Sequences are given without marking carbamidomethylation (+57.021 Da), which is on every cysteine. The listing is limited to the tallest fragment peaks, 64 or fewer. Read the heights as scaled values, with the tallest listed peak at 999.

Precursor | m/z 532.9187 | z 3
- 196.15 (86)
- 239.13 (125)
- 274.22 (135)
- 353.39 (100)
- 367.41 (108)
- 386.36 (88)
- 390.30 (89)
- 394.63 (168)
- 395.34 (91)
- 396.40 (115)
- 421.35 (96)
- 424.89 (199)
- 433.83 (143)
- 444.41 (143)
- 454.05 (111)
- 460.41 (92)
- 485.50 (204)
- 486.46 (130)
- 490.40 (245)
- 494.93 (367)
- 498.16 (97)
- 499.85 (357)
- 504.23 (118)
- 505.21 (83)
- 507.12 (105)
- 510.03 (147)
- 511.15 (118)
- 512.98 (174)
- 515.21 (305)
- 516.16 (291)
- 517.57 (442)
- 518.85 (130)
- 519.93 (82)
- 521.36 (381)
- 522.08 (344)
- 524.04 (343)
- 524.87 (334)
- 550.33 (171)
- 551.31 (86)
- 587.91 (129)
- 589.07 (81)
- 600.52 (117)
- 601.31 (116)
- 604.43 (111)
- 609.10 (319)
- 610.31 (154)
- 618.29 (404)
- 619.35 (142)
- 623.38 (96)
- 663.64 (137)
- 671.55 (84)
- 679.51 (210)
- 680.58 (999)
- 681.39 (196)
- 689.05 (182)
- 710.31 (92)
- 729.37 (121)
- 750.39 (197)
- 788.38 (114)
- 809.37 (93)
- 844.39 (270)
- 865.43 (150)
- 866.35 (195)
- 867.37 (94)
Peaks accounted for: 390.30: y3, 394.63: y7 2+, 433.83: b8 2+, 444.41: y8 2+, 490.40: b9 2+, 494.93: y9 2+, 504.23: y4, 510.03: b4, 604.43: b11 2+, 609.10: y11 2+ or b5, 618.29: y5, 619.35: y5 iso1, 689.05: y12 2+, 710.31: b6, 788.38: y7, 809.37: b7, 866.35: b8, 867.37: b8 iso1
Suggested sequence: GYCEVTVGINNSQR 99%
PTMs: only the fixed ones
Explained intensity: 27%
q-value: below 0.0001

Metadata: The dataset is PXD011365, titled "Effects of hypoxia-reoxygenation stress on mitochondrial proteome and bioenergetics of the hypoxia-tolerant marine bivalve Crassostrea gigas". In terms of species, the sample is from Magallana gigas. The enzyme used for digestion was trypsin. MS2 resolution: low (0.5 m/z tolerance).